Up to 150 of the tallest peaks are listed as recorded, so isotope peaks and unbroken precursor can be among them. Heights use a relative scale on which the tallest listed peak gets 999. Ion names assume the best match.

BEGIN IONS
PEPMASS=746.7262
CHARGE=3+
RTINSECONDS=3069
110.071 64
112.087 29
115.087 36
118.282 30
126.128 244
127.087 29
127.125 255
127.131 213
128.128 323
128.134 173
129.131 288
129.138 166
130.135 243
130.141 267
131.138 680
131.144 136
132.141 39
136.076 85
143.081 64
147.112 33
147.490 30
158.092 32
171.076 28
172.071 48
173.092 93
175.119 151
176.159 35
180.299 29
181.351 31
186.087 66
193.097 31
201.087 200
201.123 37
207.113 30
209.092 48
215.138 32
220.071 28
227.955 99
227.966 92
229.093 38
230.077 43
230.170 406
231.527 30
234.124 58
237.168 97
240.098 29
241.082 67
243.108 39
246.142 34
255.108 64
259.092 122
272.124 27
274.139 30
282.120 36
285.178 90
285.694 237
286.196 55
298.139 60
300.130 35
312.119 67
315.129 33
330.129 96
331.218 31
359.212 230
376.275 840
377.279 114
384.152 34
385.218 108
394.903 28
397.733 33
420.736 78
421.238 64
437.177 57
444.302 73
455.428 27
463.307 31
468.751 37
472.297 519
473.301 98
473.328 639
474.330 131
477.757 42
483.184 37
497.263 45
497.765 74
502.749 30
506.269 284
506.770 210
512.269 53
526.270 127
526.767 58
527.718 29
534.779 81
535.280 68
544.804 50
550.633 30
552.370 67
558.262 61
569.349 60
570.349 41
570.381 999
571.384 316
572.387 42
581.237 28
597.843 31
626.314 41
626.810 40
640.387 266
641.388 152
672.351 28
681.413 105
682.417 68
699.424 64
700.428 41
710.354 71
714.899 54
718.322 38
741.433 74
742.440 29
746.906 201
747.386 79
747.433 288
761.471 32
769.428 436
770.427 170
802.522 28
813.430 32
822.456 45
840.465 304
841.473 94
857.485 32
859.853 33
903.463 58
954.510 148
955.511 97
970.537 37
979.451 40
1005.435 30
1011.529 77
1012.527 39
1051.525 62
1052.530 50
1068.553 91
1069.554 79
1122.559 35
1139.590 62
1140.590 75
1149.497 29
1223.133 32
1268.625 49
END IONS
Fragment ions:
y1	376.275
y2	473.328
y2^2	237.168
y3	570.381
y3^2	285.694
y4	699.424
y7	970.537
b1	359.212
b2	472.297
b3	569.349
b4	640.387
b5	769.428
b6	840.465
b7	954.510
b8	1011.529
b9	1068.553
b10	1139.590
b11	1268.625
y3-18	552.370
y4-18	681.413
b6-18	822.456
b9-17	1051.525
b10-17	1122.559
a1	331.218
a2	444.302
a5	741.433
int(AA-28)	115.087
int(AA)	143.081
int(AN-28)	158.092
int(NG)	172.071
int(AE-28)	173.092
int(AN)	186.087
int(AE)	201.087
int(NGG)	229.093
int(EE-18)	241.082
int(ANG)	243.108
int(EE)	259.092
int(AEA)	272.124
int(PAE)	298.139
int(ANGG)	300.130
int(AEE-18)	312.119
int(EAN)	315.129
int(AEE)	330.129
whole tag	230.170
reporter	126.128
reporter	127.125
reporter	127.131
reporter	128.128
reporter	128.134
reporter	129.131
reporter	129.138
reporter	130.135
reporter	130.141
reporter	131.138
reporter	131.144
reporter isotope	132.141
y3^2 isotope	286.196
y1 isotope	377.279
b2 isotope	473.301
y2 isotope	474.330
b3 isotope	570.349
y3 isotope	571.384
y3 2nd isotope	572.387
b4 isotope	641.388
y4-18 isotope	682.417
y4 isotope	700.428
a5 isotope	742.440
b5 isotope	770.427
b6 isotope	841.473
b7 isotope	955.511
b8 isotope	1012.527
b9-17 isotope	1052.530
b9 isotope	1069.554
b10 isotope	1140.590
Peptide: [+229.1629]-ELPAEANGGAEEAAEPPK[+229.1629]
ID confidence: very strong
Modified residues: a TMT 6/10/11-plex tag on the N-terminus and a TMT 6/10/11-plex tag on K18
Molecular formula: C91[13C]8H158N22[15N]2O34
Precursor error: -0.6 ppm
Bonds covered: 15 of 17
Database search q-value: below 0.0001
Protein match: Recombination repair protein 1 (Rrp1, P27864)
Position in protein: 165-182
Taxon: Drosophila melanogaster

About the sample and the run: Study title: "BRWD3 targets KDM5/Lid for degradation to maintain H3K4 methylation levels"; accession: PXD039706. Species sampled: Drosophila melanogaster. Recorded for this sample: material: embryos; time: 18-24 h after egg laying; extract: anti-HA immunoprecipitation; mixed conditions: BRWD3-HA IP and Oregon-R control IP, 3 replicates each. Digestion was done with trypsin. Spectra were recorded on Orbitrap Fusion using HCD fragmentation.